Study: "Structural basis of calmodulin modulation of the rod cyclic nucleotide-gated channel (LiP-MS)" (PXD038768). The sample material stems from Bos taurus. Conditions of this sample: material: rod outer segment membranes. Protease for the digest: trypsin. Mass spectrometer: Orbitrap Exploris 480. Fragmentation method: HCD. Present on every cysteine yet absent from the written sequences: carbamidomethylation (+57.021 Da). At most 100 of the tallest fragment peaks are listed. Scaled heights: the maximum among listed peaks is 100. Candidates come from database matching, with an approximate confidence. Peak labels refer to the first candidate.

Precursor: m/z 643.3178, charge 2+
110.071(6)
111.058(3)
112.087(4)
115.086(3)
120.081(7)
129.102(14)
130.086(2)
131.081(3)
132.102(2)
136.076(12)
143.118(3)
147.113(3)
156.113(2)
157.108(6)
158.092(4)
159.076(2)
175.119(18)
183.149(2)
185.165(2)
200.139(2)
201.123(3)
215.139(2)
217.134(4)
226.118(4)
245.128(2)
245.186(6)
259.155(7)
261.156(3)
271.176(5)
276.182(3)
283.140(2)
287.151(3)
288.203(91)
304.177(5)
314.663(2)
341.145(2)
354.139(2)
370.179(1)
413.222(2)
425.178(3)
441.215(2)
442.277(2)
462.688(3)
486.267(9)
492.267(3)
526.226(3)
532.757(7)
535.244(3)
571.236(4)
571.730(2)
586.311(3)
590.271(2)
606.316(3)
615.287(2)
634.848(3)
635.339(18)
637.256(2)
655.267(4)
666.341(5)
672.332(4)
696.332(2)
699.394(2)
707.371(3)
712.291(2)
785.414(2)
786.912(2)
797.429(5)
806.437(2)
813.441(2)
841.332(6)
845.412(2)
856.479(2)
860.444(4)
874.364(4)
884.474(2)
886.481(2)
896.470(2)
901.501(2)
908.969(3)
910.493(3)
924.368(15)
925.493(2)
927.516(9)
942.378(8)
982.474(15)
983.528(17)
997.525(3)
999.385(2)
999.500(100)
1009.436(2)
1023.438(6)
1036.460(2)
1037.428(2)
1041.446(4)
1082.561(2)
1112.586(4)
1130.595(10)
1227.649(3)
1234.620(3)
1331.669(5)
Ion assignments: 110.071 imm(H), 132.102 y1, 245.186 y2, 354.139 b3, 425.178 b4, 462.688 b9-H2O²⁺, 526.226 b5, 637.256 b6-H2O, 655.267 b6, 712.291 b7, 841.332 b8, 924.368 b9-H2O, 942.378 b9, 1023.438 b10-H2O, 1041.446 b10
Top hit: SEHATEGETVIL
Confidence: good
Calculated monoisotopic mass: 1284.6198 Da
Mass error: +1.0 ppm
Share of listed intensity explained: 12%
Bond coverage: 9 of 11
From protein: Basigin (BSG, A0AAA9SSZ2)
Taxon: Bos taurus
Neutral mass: 1284.621 Da
Termini: one end was not made by the enzyme
Stretches of unproven order: S1-H3